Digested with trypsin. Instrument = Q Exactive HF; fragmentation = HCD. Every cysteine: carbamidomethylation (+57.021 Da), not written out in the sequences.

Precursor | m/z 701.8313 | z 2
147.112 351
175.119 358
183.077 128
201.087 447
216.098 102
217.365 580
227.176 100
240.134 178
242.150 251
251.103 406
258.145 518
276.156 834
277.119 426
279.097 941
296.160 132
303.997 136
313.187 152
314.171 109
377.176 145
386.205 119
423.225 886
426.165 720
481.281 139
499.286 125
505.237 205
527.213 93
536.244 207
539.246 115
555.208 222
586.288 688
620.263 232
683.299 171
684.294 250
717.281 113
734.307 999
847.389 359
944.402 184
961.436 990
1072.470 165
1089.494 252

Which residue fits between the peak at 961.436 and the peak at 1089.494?
The gap is 128.058, which matches glutamine (Q), residue mass 128.059.

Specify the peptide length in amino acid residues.
Number of residues: 12.

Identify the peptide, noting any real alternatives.
EALQNINDQSDR
Confidence: 99%

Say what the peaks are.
{"734.307": "y6", "961.436": "y8", "201.087": "b2", "847.389": "y7", "175.119": "y1", "1089.494": "y9", "620.263": "y5", "536.244": "y9-H2O 2+", "505.237": "y4", "944.402": "y8-NH3", "1072.470": "y9-NH3", "313.187": "internal ALQ", "377.176": "y3", "296.160": "b3-H2O", "183.077": "b2-H2O", "539.246": "b5-NH3", "717.281": "y6-NH3", "314.171": "b3"}

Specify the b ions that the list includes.
b2 and b3.

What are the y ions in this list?
y1, y3, y4, y5, y6, y7, y8 and y9.

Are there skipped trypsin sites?
None were missed.